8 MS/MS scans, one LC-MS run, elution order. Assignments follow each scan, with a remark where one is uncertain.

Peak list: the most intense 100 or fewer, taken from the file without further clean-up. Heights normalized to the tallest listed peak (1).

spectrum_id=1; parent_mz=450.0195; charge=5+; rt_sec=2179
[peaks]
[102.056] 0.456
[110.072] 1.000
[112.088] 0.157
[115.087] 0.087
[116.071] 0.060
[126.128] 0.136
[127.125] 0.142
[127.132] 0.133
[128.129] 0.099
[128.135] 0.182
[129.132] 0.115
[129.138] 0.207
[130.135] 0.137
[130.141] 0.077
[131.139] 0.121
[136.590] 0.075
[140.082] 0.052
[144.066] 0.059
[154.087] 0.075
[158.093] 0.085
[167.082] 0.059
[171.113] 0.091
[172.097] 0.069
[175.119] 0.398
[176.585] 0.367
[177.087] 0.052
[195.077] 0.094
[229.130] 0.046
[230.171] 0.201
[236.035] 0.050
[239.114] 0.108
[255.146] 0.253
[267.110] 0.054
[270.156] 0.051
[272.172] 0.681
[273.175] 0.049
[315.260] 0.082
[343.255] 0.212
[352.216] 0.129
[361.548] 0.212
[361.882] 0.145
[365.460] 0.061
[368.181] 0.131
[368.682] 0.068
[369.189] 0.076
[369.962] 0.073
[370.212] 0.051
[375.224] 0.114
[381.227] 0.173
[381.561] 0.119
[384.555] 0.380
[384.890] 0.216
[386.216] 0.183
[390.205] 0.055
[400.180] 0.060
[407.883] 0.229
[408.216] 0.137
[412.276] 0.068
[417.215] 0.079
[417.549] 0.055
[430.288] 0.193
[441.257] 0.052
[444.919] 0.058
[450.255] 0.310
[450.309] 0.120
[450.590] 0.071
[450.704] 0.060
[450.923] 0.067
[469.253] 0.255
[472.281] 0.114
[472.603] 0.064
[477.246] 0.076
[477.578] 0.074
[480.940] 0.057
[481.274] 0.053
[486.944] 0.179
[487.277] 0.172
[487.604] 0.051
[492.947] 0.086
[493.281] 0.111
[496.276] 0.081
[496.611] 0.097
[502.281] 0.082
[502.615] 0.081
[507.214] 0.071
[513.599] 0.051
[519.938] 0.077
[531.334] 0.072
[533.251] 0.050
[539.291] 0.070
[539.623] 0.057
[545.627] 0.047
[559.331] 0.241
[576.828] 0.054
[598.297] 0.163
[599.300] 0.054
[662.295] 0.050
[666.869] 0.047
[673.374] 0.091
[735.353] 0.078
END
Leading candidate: [+229.1629]-ISENPRRS[+79.9663]PTHEM[+15.9949]NPR [75%]; alternatively [+229.1629]-ISENPRRSPT[+79.9663]HEM[+15.9949]NPR [20%]
The doubt is over which residue is modified.
Measured neutral mass: 2245.061 Da
Fragment ions (top candidate):
175.119: y1 +R
272.172: y2 +P
136.590: y2 2+
386.216: y3 +N
533.251: y4 +M[+15.9949]
662.295: y5 +E
400.180: y6 2+ +H
343.255: b1 +[+229.1629]-I
430.288: b2 +S
559.331: b3 +E
673.374: b4 +N
361.548: b7 3+ +PRR
417.215: b8 3+ +S[+79.9663]
158.093: y1-NH3
255.146: y2-NH3
469.253: y4-CH4SO
598.297: y5-CH4SO
735.353: y6-CH4SO
368.181: y6-CH4SO 2+
412.276: b2-H2O
315.260: a1
531.334: a3
102.056: imm(E)
110.072: imm(H)
112.088: imm(R-NH3)
230.171: cleaved tag
126.128: reporter ion
127.125: reporter ion
127.132: reporter ion
128.129: reporter ion
128.135: reporter ion
129.132: reporter ion
129.138: reporter ion
130.135: reporter ion
130.141: reporter ion
131.139: reporter ion
273.175: y2 13C
361.882: b7 3+ 13C
368.682: y6-CH4SO 2+ 13C
417.549: b8 3+ 13C
599.300: y5-CH4SO 13C

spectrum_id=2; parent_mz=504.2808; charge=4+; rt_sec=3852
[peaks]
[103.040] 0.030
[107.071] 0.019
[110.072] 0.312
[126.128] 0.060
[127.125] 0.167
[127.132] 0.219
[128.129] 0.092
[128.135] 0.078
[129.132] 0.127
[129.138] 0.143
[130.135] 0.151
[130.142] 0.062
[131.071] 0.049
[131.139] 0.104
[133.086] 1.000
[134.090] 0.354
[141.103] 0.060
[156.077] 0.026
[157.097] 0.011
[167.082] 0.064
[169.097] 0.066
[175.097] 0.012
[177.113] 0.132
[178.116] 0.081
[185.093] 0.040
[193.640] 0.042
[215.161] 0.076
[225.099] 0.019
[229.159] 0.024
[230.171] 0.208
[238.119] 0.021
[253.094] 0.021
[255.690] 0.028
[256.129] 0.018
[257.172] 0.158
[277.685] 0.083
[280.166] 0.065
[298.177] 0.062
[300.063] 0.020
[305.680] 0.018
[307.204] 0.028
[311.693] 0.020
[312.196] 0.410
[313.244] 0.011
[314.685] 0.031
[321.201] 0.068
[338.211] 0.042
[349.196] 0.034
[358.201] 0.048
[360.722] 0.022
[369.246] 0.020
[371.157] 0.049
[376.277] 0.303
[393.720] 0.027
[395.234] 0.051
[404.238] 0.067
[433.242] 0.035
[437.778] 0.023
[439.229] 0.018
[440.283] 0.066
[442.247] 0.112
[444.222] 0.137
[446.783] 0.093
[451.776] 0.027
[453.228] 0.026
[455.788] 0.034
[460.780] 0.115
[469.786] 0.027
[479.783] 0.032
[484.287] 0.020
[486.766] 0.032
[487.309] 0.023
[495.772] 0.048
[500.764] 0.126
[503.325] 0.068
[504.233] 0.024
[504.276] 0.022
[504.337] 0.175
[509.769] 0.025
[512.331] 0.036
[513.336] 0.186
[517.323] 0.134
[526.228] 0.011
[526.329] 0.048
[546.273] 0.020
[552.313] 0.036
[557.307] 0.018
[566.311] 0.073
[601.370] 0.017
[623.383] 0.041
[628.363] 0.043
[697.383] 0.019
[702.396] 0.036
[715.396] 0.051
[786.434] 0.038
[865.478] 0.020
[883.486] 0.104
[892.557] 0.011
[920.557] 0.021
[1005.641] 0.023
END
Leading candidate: [+229.1629]-RAPS[+79.9663]PSLLPASDHK[+229.1629] [98%]
Modifications: a TMT 6/10/11-plex tag on the N-terminus, phosphorylation on S4 and a TMT 6/10/11-plex tag on K14
Mass error: +6.3 ppm
Measured neutral mass: 2013.094 Da
Order taken from the database: S4-S6
Fragment ions:
376.277: y1 +K[+229.1629]
513.336: y2 +H
257.172: y2 2+
628.363: y3 +D
314.685: y3 2+
715.396: y4 +S
358.201: y4 2+
786.434: y5 +A
393.720: y5 2+
883.486: y6 +P
442.247: y6 2+
193.640: b1 2+ +[+229.1629]-R
229.159: b2 2+ +A
277.685: b3 2+ +P
453.228: b6 2+ +S[+79.9663]PS
509.769: b7 2+ +L
566.311: b8 2+ +L
305.680: y3-H2O 2+
697.383: y4-H2O
349.196: y4-H2O 2+
865.478: y6-H2O
433.242: y6-H2O 2+
440.283: b2-NH3
623.383: b4-H3PO4
312.196: b4-H3PO4 2+
360.722: b5-H3PO4 2+
404.238: b6-H3PO4 2+
444.222: b6-H2O 2+
920.557: b7-H3PO4
460.780: b7-H3PO4 2+
500.764: b7-H2O 2+
517.323: b8-H3PO4 2+
557.307: b8-H2O 2+
601.370: b10-H3PO4 2+
702.396: b12-H3PO4 2+
479.783: prec-H3PO4 4+
504.276: prec 4+
141.103: AP-CO internal
157.097: PS-CO internal
167.082: PS-H2O internal
169.097: AP internal
185.093: PS internal
225.099: DH-CO internal
238.119: PAS-H2O internal
253.094: DH internal
256.129: PAS internal
280.166: PSL-H2O internal
298.177: PSL internal
371.157: PASD internal
110.072: imm(H)
230.171: cleaved tag
126.128: reporter ion
127.125: reporter ion
127.132: reporter ion
128.129: reporter ion
128.135: reporter ion
129.132: reporter ion
129.138: reporter ion
130.135: reporter ion
130.142: reporter ion
131.139: reporter ion

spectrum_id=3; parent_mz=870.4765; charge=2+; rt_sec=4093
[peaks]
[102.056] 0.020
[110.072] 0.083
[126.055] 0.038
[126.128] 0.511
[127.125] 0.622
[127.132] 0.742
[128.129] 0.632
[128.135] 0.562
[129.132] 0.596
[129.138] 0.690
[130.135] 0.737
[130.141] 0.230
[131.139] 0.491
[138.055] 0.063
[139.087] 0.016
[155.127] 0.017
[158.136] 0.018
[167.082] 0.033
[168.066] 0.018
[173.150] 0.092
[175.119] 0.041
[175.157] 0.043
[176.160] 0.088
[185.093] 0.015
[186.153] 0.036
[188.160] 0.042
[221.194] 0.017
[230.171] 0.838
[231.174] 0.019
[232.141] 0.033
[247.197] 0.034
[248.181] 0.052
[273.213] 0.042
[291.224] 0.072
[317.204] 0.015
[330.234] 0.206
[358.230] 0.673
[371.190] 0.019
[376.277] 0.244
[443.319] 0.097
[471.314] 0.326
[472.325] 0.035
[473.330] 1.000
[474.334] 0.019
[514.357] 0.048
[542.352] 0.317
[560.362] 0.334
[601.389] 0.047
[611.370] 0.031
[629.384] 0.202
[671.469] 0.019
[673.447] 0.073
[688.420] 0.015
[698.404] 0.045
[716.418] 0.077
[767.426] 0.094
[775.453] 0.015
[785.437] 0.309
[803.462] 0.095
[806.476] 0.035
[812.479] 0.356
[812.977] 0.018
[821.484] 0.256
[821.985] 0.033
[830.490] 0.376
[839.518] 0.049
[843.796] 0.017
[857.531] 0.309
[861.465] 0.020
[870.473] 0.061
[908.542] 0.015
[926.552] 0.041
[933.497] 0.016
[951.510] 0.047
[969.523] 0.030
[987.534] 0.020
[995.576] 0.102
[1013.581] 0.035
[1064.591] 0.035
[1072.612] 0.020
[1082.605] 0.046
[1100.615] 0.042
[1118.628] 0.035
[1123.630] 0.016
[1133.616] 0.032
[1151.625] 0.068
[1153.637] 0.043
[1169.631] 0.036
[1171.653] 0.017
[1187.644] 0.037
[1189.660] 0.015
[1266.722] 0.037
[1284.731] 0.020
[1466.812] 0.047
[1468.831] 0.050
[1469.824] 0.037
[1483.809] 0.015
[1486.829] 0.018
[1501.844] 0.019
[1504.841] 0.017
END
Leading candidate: [+229.1629]-QIASSS[+79.9663]PSLSPK[+229.1629] [90%]; alternatively [+229.1629]-QIASS[+79.9663]SPSLSPK[+229.1629] [5%]
The doubt is over which residue is modified.
Modifications: a TMT 6/10/11-plex tag on the N-terminus, phosphorylation on S6 and a TMT 6/10/11-plex tag on K12
Mass error: +6.5 ppm
Measured neutral mass: 1738.938 Da
Order taken from the database: P7-S8
Fragment ions (top candidate):
376.277: y1 +K[+229.1629]
473.330: y2 +P
560.362: y3 +S
673.447: y4 +L
857.531: y6 +PS
358.230: b1 +[+229.1629]-Q
471.314: b2 +I
542.352: b3 +A
629.384: b4 +S
716.418: b5 +S
839.518: y6-H2O
926.552: y7-H3PO4
1013.581: y8-H3PO4
1100.615: y9-H3PO4
1171.653: y10-H3PO4
1284.731: y11-H3PO4
611.370: b4-H2O
698.404: b5-H2O
785.437: b6-H3PO4
969.523: b8-H3PO4
1082.605: b9-H3PO4
1169.631: b10-H3PO4
330.234: a1
443.319: a2
514.357: a3
601.389: a4
688.420: a5
821.484: prec-H3PO4 2+
861.465: prec-H2O 2+
870.473: prec 2+
167.082: PS-H2O internal
185.093: PS internal
230.171: cleaved tag
126.128: reporter ion
127.125: reporter ion
127.132: reporter ion
128.129: reporter ion
128.135: reporter ion
129.132: reporter ion
129.138: reporter ion
130.135: reporter ion
130.141: reporter ion
131.139: reporter ion
231.174: cleaved tag 13C
474.334: y2 13C
821.985: prec-H3PO4 2+ 13C

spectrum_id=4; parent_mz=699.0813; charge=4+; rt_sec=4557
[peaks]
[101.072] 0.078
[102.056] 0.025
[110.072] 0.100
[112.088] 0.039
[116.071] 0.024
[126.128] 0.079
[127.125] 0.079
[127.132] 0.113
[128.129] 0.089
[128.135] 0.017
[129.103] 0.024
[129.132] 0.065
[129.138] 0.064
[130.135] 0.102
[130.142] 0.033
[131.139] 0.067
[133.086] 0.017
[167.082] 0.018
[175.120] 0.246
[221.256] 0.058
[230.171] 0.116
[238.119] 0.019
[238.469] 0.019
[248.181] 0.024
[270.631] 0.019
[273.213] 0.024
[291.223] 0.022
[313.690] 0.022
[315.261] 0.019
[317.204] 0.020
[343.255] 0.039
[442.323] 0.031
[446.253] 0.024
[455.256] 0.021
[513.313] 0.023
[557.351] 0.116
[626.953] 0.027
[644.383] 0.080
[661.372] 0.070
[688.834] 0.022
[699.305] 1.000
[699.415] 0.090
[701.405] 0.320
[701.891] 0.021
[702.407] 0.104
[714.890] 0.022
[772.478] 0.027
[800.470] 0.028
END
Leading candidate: [+229.1629]-IVDSGVQT[+79.9663]DDEETADRTYASRR [35%]; alternatively [+229.1629]-IVDSGVQTDDEET[+79.9663]ADRTYASRR [20%]; alternatively [+229.1629]-IVDSGVQTDDEETADRTYAS[+79.9663]RR [15%]; alternatively [+229.1629]-IVDSGVQTDDEETADRT[+79.9663]YASRR [15%]
The doubt is over which residue is modified.
Measured neutral mass: 2792.296 Da
Fragment ions (top candidate):
175.120: y1 +R
455.256: y7 2+
343.255: b1 +[+229.1629]-I
442.323: b2 +V
557.351: b3 +D
644.383: b4 +S
701.405: b5 +G
800.470: b6 +V
446.253: y7-H2O 2+
315.261: a1
772.478: a6
101.072: imm(Q)
102.056: imm(E)
112.088: imm(R-NH3)
230.171: cleaved tag
126.128: reporter ion
127.125: reporter ion
127.132: reporter ion
128.129: reporter ion
128.135: reporter ion
129.132: reporter ion
129.138: reporter ion
130.135: reporter ion
130.142: reporter ion
131.139: reporter ion
702.407: b5 13C

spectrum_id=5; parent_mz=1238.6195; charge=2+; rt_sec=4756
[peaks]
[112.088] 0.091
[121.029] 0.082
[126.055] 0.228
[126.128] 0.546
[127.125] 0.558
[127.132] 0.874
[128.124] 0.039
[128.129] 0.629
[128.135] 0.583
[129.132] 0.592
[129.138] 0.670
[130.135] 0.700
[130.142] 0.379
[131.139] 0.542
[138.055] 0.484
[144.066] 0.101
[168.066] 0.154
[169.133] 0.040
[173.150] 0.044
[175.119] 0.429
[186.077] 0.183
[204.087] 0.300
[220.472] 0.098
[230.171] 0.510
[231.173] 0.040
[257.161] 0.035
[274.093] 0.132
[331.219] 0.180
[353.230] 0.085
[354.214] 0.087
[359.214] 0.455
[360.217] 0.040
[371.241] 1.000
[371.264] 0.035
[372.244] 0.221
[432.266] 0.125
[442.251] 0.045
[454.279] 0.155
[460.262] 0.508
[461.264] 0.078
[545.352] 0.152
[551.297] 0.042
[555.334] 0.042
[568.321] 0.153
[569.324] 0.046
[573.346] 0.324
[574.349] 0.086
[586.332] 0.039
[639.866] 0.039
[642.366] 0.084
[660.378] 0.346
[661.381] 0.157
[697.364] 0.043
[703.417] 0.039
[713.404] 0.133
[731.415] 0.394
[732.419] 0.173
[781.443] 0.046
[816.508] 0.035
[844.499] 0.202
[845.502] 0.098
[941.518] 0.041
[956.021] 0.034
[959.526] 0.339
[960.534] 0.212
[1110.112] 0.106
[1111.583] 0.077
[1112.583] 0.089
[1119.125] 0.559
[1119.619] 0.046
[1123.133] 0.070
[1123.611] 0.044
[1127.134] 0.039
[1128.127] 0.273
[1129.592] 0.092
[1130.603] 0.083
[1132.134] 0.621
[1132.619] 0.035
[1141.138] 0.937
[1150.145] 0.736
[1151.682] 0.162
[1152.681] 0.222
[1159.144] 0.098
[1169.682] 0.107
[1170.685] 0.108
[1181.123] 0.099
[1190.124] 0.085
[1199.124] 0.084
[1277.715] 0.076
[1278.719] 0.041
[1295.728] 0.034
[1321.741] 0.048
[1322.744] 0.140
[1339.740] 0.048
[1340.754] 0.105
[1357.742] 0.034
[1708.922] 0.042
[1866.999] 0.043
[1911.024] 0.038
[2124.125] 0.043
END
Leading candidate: [+229.1629]-ETISAIDTS[+79.9663]PK[+229.1629]ENT[+79.9663]PVR [80%]; alternatively [+229.1629]-ETISAIDT[+79.9663]SPK[+229.1629]ENT[+79.9663]PVR [15%]
The doubt is over which residue is modified.
Measured neutral mass: 2475.224 Da
Fragment ions (top candidate):
175.119: y1 +R
371.241: y3 +PV
359.214: b1 +[+229.1629]-E
460.262: b2 +T
573.346: b3 +I
660.378: b4 +S
731.415: b5 +A
844.499: b6 +I
959.526: b7 +D
257.161: y2-NH3
353.230: y3-H2O
354.214: y3-NH3
454.279: y4-H3PO4
568.321: y5-H3PO4
697.364: y6-H3PO4
1151.682: y8-H3PO4
442.251: b2-H2O
555.334: b3-H2O
642.366: b4-H2O
713.404: b5-H2O
941.518: b7-H2O
1129.592: b9-H3PO4
331.219: a1
432.266: a2
545.352: a3
703.417: a5
816.508: a6
112.088: imm(R-NH3)
230.171: cleaved tag
126.128: reporter ion
127.125: reporter ion
127.132: reporter ion
128.124: reporter ion
128.129: reporter ion
128.135: reporter ion
129.132: reporter ion
129.138: reporter ion
130.135: reporter ion
130.142: reporter ion
131.139: reporter ion
231.173: cleaved tag 13C
360.217: b1 13C
372.244: y3 13C
461.264: b2 13C
569.324: y5-H3PO4 13C
574.349: b3 13C
661.381: b4 13C
732.419: b5 13C
845.502: b6 13C
960.534: b7 13C
1130.603: b9-H3PO4 13C
1152.681: y8-H3PO4 13C

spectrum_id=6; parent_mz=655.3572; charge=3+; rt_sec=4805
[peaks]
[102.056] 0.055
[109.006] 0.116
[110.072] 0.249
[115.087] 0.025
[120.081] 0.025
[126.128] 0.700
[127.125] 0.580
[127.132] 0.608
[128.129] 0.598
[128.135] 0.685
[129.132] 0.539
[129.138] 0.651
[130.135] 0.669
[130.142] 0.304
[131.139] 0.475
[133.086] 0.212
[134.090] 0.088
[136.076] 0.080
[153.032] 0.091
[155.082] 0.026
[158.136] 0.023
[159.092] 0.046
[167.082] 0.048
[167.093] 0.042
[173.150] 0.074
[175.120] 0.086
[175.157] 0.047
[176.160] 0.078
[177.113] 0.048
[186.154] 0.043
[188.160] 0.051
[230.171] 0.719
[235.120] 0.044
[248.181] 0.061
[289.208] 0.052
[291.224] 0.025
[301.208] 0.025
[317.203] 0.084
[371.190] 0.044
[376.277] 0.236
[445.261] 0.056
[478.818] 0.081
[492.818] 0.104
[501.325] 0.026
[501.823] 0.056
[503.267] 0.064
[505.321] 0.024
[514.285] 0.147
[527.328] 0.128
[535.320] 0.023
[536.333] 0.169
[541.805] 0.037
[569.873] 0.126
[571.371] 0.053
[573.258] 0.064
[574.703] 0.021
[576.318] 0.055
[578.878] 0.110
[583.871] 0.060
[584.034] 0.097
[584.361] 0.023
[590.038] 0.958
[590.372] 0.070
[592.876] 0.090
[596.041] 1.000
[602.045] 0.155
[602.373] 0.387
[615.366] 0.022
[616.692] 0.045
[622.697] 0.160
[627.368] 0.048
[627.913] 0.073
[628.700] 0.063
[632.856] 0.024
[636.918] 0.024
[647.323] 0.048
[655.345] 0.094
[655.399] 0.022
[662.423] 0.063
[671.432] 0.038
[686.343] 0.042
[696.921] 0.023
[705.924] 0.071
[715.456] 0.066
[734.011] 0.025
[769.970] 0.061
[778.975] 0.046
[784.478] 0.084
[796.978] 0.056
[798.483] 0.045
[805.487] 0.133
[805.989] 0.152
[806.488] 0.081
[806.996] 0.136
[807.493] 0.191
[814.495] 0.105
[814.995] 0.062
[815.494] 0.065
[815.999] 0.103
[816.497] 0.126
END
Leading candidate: [+229.1629]-SQS[+79.9663]LK[+229.1629]S[+79.9663]IPEK[+229.1629] [99%]
Modifications: a TMT 6/10/11-plex tag on the N-terminus, phosphorylation on S3, a TMT 6/10/11-plex tag on K5, phosphorylation on S6 and a TMT 6/10/11-plex tag on K10
Mass error: +4.9 ppm
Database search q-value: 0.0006
Measured neutral mass: 1963.050 Da
Order taken from the database: S3-K5
Fragment ions:
376.277: y1 +K[+229.1629]
505.321: y2 +E
602.373: y3 +P
715.456: y4 +I
317.203: b1 +[+229.1629]-S
445.261: b2 +Q
541.805: b5 2+ +S[+79.9663]LK[+229.1629]
584.361: y3-H2O
784.478: y5-H3PO4
571.371: y6-H3PO4 2+
627.913: y7-H3PO4 2+
514.285: b3-H3PO4
627.368: b4-H3PO4
492.818: b5-H3PO4 2+
576.318: b6-H3PO4 2+
632.856: b7-H3PO4 2+
289.208: a1
622.697: prec-H3PO4 3+
102.056: imm(E)
230.171: cleaved tag
126.128: reporter ion
127.125: reporter ion
127.132: reporter ion
128.129: reporter ion
128.135: reporter ion
129.132: reporter ion
129.138: reporter ion
130.135: reporter ion
130.142: reporter ion
131.139: reporter ion

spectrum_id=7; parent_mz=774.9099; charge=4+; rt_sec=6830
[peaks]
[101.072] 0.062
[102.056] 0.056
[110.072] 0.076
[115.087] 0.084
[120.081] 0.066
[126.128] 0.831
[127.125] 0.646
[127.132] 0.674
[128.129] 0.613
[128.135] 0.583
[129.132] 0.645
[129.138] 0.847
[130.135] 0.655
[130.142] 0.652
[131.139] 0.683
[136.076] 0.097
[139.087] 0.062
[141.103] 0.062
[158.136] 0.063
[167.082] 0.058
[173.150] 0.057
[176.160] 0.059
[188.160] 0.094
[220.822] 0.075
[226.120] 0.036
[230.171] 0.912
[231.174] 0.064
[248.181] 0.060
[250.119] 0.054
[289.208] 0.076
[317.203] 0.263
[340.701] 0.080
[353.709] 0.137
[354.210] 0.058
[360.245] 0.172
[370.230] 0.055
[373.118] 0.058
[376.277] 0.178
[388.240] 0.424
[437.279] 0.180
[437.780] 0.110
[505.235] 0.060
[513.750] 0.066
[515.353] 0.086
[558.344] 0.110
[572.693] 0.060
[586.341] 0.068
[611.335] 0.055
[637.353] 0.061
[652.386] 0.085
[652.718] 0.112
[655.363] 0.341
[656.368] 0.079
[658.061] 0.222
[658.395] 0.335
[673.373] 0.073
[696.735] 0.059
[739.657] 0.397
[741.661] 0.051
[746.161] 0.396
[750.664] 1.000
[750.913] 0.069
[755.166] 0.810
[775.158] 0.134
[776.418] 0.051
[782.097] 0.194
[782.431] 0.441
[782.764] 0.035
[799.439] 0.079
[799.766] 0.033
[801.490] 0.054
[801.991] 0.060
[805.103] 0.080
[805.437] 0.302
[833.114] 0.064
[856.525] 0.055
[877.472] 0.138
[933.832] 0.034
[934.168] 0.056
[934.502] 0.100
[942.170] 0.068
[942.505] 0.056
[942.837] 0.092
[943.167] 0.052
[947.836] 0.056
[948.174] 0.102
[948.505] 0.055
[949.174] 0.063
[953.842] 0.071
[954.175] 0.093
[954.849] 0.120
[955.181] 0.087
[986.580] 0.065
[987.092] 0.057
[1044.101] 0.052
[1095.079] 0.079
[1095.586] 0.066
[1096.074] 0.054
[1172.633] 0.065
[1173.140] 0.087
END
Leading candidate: [+229.1629]-SAPTS[+79.9663]PC[+57.0215]DQELK[+229.1629]ELENNIRK[+229.1629] [98%]
Modifications: a TMT 6/10/11-plex tag on the N-terminus, phosphorylation on S5, carbamidomethylation on C7, a TMT 6/10/11-plex tag on K12 and a TMT 6/10/11-plex tag on K20
Mass error: +5.6 ppm
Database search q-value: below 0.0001
Measured neutral mass: 3095.610 Da
Order taken from the database: P3-T4, P6-C7, Q9-L11, K12-E13, L14-E15, N16-R19
Fragment ions:
376.277: y1 +K[+229.1629]
437.279: y5 2+
558.344: y7 2+ +LE
801.490: y9 2+ +K[+229.1629]E
986.580: y12 2+ +QEL
658.061: y12 3+
1044.101: y13 2+ +D
1172.633: y15 2+ +PC[+57.0215]
782.097: y15 3+
317.203: b1 +[+229.1629]-S
388.240: b2 +A
586.341: b4 +PT
515.353: y2-NH3
856.525: y5-NH3
370.230: b2-H2O
655.363: b5-H3PO4
289.208: a1
360.245: a2
373.118: PC[+57.0215]D internal
101.072: imm(Q)
102.056: imm(E)
230.171: cleaved tag
126.128: reporter ion
127.125: reporter ion
127.132: reporter ion
128.129: reporter ion
128.135: reporter ion
129.132: reporter ion
129.138: reporter ion
130.135: reporter ion
130.142: reporter ion
131.139: reporter ion
231.174: cleaved tag 13C
437.780: y5 2+ 13C
656.368: b5-H3PO4 13C
658.395: y12 3+ 13C
782.431: y15 3+ 13C
782.764: y15 3+ 13C2
801.991: y9 2+ 13C
1173.140: y15 2+ 13C

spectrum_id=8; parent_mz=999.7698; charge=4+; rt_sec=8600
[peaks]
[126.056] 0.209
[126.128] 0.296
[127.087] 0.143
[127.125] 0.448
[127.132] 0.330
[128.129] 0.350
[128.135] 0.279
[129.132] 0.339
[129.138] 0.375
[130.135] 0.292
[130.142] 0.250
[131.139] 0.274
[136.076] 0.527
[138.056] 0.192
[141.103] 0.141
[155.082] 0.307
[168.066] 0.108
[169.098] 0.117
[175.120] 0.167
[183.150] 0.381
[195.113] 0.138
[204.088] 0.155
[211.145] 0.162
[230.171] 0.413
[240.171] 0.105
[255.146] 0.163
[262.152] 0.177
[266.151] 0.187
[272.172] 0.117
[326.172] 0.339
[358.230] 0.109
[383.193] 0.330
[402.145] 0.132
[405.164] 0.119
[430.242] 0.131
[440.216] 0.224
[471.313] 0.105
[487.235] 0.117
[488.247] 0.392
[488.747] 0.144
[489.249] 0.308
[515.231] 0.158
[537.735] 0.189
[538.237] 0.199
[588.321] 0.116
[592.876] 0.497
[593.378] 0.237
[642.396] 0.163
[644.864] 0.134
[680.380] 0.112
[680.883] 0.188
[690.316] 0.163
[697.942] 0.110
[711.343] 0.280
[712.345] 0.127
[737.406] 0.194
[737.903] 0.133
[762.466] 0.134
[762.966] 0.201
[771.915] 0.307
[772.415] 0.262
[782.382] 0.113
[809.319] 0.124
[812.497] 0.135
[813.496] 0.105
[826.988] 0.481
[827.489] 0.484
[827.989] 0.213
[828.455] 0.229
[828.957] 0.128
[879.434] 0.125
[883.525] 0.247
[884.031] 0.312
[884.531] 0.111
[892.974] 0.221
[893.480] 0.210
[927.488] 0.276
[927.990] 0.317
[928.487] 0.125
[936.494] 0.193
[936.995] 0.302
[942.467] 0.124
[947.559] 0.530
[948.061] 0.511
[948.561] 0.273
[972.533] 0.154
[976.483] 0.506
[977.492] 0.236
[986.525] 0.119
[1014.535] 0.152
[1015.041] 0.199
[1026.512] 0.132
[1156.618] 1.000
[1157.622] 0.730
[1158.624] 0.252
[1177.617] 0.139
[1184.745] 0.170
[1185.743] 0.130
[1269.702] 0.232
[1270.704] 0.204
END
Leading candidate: [+229.1629]-SEEDK[+229.1629]QLANS[+79.9663]LESVGPIDYILPSC[+57.0215]GIIVSAPR [99%]
Modifications: a TMT 6/10/11-plex tag on the N-terminus, a TMT 6/10/11-plex tag on K5, phosphorylation on S10 and carbamidomethylation on C24
Mass error: +3.3 ppm
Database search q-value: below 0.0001
Measured neutral mass: 3995.050 Da
Order taken from the database: S1-D4, K5-Q6, S10-I20, P22-S23, G25-I26, I27-V28, S29-A30
Fragment ions:
175.120: y1 +R
272.172: y2 +P
430.242: y4 +SA
642.396: y6 +IV
812.497: y8 +GI
972.533: y9 +C[+57.0215]
1156.618: y11 +PS
1269.702: y12 +L
690.316: b4
588.321: b6 2+ +K[+229.1629]Q
644.864: b7 2+ +L
680.380: b8 2+ +A
737.406: b9 2+ +N
255.146: y2-NH3
771.915: b10-H3PO4 2+
828.455: b11-H3PO4 2+
892.974: b12-H3PO4 2+
936.494: b13-H3PO4 2+
976.483: b13-H2O 2+
1026.512: b14-NH3 2+
1014.535: b15-H3PO4 2+
326.172: PID internal
383.193: GPID internal
402.145: PSC[+57.0215]G internal
515.231: PSC[+57.0215]GI internal
136.076: imm(Y)
230.171: cleaved tag
126.128: reporter ion
127.125: reporter ion
127.132: reporter ion
128.129: reporter ion
128.135: reporter ion
129.132: reporter ion
129.138: reporter ion
130.135: reporter ion
130.142: reporter ion
131.139: reporter ion
737.903: b9 2+ 13C
772.415: b10-H3PO4 2+ 13C
813.496: y8 13C
828.957: b11-H3PO4 2+ 13C
893.480: b12-H3PO4 2+ 13C
936.995: b13-H3PO4 2+ 13C
1015.041: b15-H3PO4 2+ 13C
1157.622: y11 13C
1158.624: y11 13C2
1270.704: y12 13C

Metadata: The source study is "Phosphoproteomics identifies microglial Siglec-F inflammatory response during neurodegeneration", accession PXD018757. The origin of the sample is Mus musculus. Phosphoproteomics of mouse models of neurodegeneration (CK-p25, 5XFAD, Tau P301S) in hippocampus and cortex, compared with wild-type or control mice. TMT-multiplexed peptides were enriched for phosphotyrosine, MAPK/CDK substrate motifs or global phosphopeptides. Conditions of this sample: method: TMT labelled, phosphopeptide enrichment, LC-MS/MS. The sample was digested using trypsin. Frag. method: HCD.